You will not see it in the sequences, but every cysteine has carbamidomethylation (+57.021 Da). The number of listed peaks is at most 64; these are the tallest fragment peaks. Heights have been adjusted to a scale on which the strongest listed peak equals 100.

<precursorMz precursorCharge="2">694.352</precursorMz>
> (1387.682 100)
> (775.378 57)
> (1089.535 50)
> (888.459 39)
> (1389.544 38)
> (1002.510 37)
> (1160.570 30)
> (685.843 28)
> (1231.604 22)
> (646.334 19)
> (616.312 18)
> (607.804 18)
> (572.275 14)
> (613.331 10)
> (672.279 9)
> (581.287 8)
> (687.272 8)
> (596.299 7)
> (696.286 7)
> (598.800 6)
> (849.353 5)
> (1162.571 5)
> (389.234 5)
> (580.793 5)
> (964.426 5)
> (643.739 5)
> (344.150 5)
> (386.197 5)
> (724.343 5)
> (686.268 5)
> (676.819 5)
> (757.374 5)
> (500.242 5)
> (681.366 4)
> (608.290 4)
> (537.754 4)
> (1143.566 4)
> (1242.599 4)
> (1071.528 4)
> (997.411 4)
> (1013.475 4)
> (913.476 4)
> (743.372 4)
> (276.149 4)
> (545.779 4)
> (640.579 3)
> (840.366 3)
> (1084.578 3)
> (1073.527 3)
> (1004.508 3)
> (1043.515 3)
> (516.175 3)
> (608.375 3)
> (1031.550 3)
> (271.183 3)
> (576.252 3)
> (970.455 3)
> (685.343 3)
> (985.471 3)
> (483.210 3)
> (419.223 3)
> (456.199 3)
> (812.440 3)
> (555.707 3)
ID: GVAASNLEQEIEK
Reliability: confident
Could also be: none found
Theoretical neutral mass: 1386.6991 Da
Intensity explained: 54%
Cleavages seen: 9 of 12
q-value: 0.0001
Protein match: SAP domain-containing protein (PDIGIT_LOCUS9185, A0A9W4XPK5)
Taxon: Periconia digitata
Measured neutral mass: 1386.689 Da
Stretches of unproven order: G1-V2, Q9-E10, E12-K13
Identified fragments: 775.378 -> y6, 1089.535 -> y9, 888.459 -> y7, 1002.510 -> y8, 1160.570 -> y10, 685.843 -> precursor-NH3 2+, 1231.604 -> y11, 646.334 -> y5, 616.312 -> y11 2+, 572.275 -> y10-NH3 2+, 613.331 -> b7, 596.299 -> b7-NH3, 389.234 -> y3, 580.793 -> y10 2+, 386.197 -> b5, 757.374 -> y6-H2O, 500.242 -> b6, 1071.528 -> y9-H2O, 276.149 -> y2, 685.343 -> precursor-H2O 2+, 985.471 -> y8-NH3, 483.210 -> b6-NH3

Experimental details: Species of origin: Periconia digitata. Proteomic data were generated to support genome annotation of the fungus Periconia digitata, grown in several liquid media. Mycelium proteins were extracted sequentially with different buffers and analysed by LC-MS/MS. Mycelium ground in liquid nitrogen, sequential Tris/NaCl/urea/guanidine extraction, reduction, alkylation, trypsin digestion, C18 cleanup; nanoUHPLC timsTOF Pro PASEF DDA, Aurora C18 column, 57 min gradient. The proteins had been digested by trypsin. The instrument used was timsTOF Pro.